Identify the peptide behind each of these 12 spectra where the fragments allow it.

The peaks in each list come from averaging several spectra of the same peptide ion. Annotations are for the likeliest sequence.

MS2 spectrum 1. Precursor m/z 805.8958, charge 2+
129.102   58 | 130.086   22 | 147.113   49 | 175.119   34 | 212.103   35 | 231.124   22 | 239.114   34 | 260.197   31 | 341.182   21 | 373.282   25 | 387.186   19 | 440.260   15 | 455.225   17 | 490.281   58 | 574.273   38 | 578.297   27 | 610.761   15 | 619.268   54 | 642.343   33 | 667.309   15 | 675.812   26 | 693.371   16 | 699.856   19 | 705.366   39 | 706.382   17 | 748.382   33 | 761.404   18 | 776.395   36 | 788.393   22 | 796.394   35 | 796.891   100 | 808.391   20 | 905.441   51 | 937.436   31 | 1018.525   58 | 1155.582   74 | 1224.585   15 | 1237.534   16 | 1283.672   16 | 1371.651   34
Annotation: 129.10 (y1-H2O), 130.09 (y1-NH3), 147.11 (y1), 260.20 (y2), 341.18 (int. PDK), 373.28 (y3), 578.30 (y10^2), 642.34 (y11^2), 699.86 (y12^2), 705.37 (y6), 748.38 (y13^2), 776.40 (y7), 796.89 (p-H2O^2), 905.44 (y8), 1018.53 (y9), 1155.58 (y10), 1283.67 (y11)
Sequences that fit:
#1 N[Deamidated]PDKHLEAGC[Carbamidomethyl]DLLK (high)
Taxon: Escherichia coli
Order not shown by the fragments: G9-D11

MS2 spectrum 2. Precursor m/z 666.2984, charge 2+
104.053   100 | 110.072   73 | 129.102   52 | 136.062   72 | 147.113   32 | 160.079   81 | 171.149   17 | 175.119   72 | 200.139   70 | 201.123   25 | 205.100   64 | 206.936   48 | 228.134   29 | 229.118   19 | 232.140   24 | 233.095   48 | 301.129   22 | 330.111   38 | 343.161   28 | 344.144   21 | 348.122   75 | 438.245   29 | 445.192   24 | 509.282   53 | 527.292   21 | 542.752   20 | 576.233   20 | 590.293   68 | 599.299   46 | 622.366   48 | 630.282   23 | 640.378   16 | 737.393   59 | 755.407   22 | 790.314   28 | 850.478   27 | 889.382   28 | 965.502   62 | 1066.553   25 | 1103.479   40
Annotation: 175.12 (y1), 201.12 (a2), 229.12 (b2), 232.14 (y2), 344.14 (b3), 445.19 (y8^2), 630.28 (y6), 790.31 (y7), 889.38 (y8), 1103.48 (y10)
Sequences that fit:
#1 N[Deamidated]IDVVC[Carbamidomethyl]PEGDGR (high)
Order not shown by the fragments: N1-I2, P7-D10

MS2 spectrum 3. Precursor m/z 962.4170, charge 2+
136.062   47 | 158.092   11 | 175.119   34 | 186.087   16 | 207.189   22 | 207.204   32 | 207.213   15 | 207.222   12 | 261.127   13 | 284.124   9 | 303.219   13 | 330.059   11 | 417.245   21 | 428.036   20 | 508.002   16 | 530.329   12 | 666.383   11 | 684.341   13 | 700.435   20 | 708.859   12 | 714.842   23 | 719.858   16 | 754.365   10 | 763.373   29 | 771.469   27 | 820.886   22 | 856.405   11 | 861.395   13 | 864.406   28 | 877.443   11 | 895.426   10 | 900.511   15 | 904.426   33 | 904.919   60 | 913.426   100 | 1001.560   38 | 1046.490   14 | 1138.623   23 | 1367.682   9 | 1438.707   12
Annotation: 158.09 (a2), 175.12 (y1), 186.09 (b2), 417.25 (y3), 530.33 (y4), 684.34 (y12-H3PO4^2), 700.44 (y6), 719.86 (y13-H3PO4^2), 763.37 (y14-H3PO4^2), 771.47 (y7), 820.89 (y15-H3PO4^2), 856.41 (y16-H3PO4^2), 900.51 (y8), 913.43 (p-H3PO4^2), 1001.56 (y9), 1138.62 (y10), 1367.68 (y12-H3PO4), 1438.71 (y13-H3PO4)
Sequences that fit:
#1 NADSAS[Phospho]C[Carbamidomethyl]HTEAGLILER (high)
Taxon: Escherichia coli
Order not shown by the fragments: N1-A2, D3-C7, G12-L13, L15-E16

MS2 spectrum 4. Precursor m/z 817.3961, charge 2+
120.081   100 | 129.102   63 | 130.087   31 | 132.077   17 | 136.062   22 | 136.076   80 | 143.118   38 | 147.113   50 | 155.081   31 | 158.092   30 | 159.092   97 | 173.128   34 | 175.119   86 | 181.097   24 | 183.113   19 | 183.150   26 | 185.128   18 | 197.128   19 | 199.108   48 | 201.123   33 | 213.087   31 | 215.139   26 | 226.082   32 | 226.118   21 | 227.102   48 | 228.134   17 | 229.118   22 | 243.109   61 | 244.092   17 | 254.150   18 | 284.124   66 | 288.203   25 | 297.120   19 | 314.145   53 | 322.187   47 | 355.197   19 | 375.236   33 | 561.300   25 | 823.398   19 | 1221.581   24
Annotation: 129.10 (y1-H2O), 130.09 (y1-NH3), 147.11 (y1), 226.08 (b2-NH3), 243.11 (b2), 297.12 (b3-NH3), 314.15 (b3), 1221.58 (y11)
Sequences that fit:
#1 NQAVAQGQEMTDTLK (fairly high)
Order not shown by the fragments: N1-Q2, A5-L14

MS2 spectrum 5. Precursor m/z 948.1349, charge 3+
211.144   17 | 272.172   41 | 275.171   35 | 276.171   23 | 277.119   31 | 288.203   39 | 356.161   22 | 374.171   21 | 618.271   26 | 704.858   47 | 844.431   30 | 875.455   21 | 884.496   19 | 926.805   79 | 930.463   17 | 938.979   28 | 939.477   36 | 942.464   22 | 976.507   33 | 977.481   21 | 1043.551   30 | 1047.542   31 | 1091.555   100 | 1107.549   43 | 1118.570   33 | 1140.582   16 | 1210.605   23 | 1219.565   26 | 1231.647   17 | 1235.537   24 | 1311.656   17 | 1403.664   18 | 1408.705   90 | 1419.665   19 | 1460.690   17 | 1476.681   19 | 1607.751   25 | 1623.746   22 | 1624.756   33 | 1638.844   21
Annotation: 275.17 (y3), 618.27 (b10^2), 926.81 (p-CH4SO^3), 942.46 (p-NH3^3), 1091.56 (y10), 1235.54 (b10), 1419.67 (b12), 1476.68 (b13), 1623.75 (b14), 1624.76 (b14 M+1)
Sequences that fit:
#1 NM[Oxidation]FIRPSDEELAGFKPDFIVMNGAK (fairly high)
Taxon: Escherichia coli
Order not shown by the fragments: N1-E10, L11-A12, P16-N22, G23-K25

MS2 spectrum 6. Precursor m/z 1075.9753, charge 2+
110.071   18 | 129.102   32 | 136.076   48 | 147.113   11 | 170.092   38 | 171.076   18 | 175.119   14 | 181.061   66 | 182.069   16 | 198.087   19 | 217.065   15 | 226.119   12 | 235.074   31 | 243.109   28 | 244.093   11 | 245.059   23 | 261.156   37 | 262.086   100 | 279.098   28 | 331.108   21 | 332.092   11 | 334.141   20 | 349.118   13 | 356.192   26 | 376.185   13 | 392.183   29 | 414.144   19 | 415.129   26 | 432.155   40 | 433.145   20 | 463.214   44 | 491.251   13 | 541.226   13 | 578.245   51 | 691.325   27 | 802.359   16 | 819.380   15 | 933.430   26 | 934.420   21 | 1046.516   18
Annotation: 129.10 (y1-H2O), 136.08 (Imm-Y), 147.11 (y1), 235.07 (a2), 245.06 (b2-H2O), 261.16 (y2), 332.09 (b3-H2O), 376.19 (y3), 392.18 (int. DYI), 433.15 (b4-H2O), 463.21 (y4), 491.25 (int. VDYI), 541.23 (int. YVDY), 578.25 (y5), 691.33 (y6), 802.36 (y7-NH3), 819.38 (y7), 934.42 (y8)
Sequences that fit:
#1 N[Deamidated]M[Oxidation]STYVDYIIN[Deamidated]QIDSDNK (medium)
#2 NM[Oxidation]STYVDYIIN[Deamidated]Q[Deamidated]IDSDNK (very low)
The peaks do not settle the modification site.
Taxon: Escherichia coli

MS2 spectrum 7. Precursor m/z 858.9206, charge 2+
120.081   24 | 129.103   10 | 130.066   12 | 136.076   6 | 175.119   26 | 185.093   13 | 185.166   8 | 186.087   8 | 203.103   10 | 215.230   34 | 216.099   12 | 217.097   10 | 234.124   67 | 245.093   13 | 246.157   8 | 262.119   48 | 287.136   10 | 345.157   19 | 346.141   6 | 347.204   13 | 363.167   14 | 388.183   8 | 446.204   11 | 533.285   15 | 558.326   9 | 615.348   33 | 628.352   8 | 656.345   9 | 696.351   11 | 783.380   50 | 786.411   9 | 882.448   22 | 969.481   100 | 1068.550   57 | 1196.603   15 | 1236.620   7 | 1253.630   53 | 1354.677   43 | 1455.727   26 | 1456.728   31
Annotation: 120.08 (Imm-F), 136.08 (Imm-Y), 175.12 (y1), 185.09 (int. TT-H2O), 186.09 (int. GQ), 203.10 (int. TT), 234.12 (a2), 245.09 (b2-NH3), 246.16 (y2), 262.12 (b2), 287.14 (int. TGQ), 345.16 (b3-H2O), 346.14 (b3-NH3), 347.20 (y3), 363.17 (b3), 388.18 (int. TTGQ), 446.20 (b4-H2O), 533.29 (y4), 696.35 (y5), 783.38 (y6), 882.45 (y7), 969.48 (y8), 1068.55 (y9), 1196.60 (y10), 1253.63 (y11), 1354.68 (y12), 1455.73 (y13), 1456.73 (y13 M+1)
Sequences that fit:
#1 NFTTGQVSVSYWTAR (high)
Order not shown by the fragments: N1-F2

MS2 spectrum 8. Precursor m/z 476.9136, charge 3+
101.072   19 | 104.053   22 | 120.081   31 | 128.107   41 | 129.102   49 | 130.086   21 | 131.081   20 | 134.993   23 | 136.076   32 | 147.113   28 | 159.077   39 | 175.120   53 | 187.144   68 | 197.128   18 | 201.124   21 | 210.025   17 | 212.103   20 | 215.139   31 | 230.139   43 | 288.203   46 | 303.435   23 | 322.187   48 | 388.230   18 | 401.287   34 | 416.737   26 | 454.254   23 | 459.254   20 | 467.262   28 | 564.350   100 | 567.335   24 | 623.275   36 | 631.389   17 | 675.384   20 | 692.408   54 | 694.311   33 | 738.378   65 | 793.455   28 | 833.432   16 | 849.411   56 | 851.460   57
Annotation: 101.07 (Imm-Q), 104.05 (Imm-M), 175.12 (y1), 454.25 (y4), 567.34 (y5)
Sequences that fit:
#1 MTQTESAILAHAR (fairly high)
Order not shown by the fragments: M1-I8, A10-A12

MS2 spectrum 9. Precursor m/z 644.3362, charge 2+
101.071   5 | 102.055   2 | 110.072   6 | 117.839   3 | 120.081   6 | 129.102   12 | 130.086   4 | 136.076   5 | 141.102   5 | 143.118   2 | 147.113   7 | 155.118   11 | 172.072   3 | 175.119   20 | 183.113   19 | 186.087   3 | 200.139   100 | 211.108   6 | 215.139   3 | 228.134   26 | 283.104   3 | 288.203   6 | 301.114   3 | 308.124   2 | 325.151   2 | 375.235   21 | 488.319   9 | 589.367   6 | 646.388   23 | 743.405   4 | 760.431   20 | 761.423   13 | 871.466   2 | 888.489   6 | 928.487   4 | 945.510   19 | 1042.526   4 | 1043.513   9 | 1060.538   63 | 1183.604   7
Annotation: 101.07 (Imm-Q), 172.07 (int. NG), 175.12 (y1), 186.09 (int. GQ), 200.14 (a2), 211.11 (b2-NH3), 215.14 (int. TI), 228.13 (b2), 288.20 (y2), 301.11 (int. N[Deamidated]GQ), 325.15 (b3-H2O), 375.24 (y3), 488.32 (y4), 589.37 (y5), 646.39 (y6), 743.41 (y7-NH3), 760.43 (y7), 761.42 (y7 M+1), 871.47 (y8-NH3), 888.49 (y8), 928.49 (y9-NH3), 945.51 (y9), 1042.53 (y10-H2O), 1043.51 (y10-NH3), 1060.54 (y10)
Sequences that fit:
#1 NLN[Deamidated]GQNGTISLR (high)
Taxon: Escherichia coli
Order not shown by the fragments: N1-L2

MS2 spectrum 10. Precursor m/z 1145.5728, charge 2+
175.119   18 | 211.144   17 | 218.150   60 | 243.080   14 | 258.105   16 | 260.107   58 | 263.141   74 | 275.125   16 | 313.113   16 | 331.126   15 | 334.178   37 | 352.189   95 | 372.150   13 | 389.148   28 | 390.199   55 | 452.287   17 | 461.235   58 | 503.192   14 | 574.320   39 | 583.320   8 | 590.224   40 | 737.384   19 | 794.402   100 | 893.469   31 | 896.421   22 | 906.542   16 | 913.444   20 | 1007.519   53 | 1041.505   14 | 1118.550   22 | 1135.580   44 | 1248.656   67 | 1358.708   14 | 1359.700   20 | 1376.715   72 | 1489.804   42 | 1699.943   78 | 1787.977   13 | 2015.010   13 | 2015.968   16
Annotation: 211.14 (int. PL), 218.15 (y2), 243.08 (b2-NH3), 258.11 (int. QE), 260.11 (b2), 334.18 (int. GYL), 389.15 (b3), 390.20 (y4), 452.29 (int. PLLQ), 461.24 (y5), 574.32 (y6), 737.38 (y7), 794.40 (y8), 893.47 (y9), 896.42 (b8-H2O), 1007.52 (y10), 1118.55 (y11-NH3), 1135.58 (y11), 1248.66 (y12), 1358.71 (y13-H2O), 1359.70 (y13-NH3), 1376.72 (y13), 1489.80 (y14), 1699.94 (y16)
Sequences that fit:
#1 MQEN[Deamidated]SPLLQLQNVGYLAGDAK (high)
Taxon: Escherichia coli
Order not shown by the fragments: M1-Q2, N4-S5, P6-L7, G18-D19, A20-K21

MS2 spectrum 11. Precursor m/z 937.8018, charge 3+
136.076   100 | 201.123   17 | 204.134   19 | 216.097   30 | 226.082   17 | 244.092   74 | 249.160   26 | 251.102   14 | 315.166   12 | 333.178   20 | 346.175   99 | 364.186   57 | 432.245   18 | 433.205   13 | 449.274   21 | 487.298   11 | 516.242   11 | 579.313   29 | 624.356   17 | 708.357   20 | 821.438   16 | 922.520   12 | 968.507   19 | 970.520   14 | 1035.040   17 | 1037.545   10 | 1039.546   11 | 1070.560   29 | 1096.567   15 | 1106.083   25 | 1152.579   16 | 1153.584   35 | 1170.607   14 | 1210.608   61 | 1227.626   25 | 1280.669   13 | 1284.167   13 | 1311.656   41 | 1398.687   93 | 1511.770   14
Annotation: 216.10 (a2), 226.08 (b2-H2O), 244.09 (b2), 487.30 (y4), 624.36 (y5), 922.52 (y8), 970.52 (y17^2), 1035.04 (y18^2), 1037.55 (y9), 1070.56 (y19^2), 1106.08 (y20^2), 1152.58 (y10), 1170.61 (y21^2), 1280.67 (y11)
Sequences that fit:
#1 NELN[Deamidated]EAAETLANFLKDDANIHAIQR (fairly high)
#2 N[Deamidated]ELNEAAETLANFLKDDANIHAIQR (very low)
The peaks do not settle the modification site.
Taxon: Escherichia coli
Order not shown by the fragments: N1-E2, L3-N4, T9-L14, A18-I20, A22-R25

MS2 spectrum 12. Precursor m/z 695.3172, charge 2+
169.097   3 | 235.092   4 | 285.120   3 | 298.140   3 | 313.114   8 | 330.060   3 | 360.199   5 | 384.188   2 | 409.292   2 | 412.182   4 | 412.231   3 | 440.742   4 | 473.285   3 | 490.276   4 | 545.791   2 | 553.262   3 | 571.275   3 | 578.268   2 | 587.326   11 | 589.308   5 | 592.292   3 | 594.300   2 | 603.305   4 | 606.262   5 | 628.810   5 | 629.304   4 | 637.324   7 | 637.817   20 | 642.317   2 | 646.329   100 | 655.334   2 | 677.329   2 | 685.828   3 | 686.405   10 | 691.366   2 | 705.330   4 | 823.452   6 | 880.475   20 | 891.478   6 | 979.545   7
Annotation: 313.11 (b3-H3PO4), 360.20 (y4), 412.18 (b4-H3PO4), 412.23 (y8^2), 440.74 (y9^2), 473.29 (y5), 490.28 (y10^2), 545.79 (y11-H2O^2), 587.33 (y6), 589.31 (y12-H3PO4^2), 606.26 (b6-H3PO4), 646.33 (p-H3PO4^2), 705.33 (b7-H3PO4), 823.45 (y8), 880.48 (y9), 979.55 (y10)
Sequences that fit:
#1 NS[Phospho]EVGHVNLGAGR (high)
Taxon: Escherichia coli
Order not shown by the fragments: N1-E3, H6-V7, G10-R13

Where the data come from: The specimen is from Escherichia coli. Fragmented by HCD.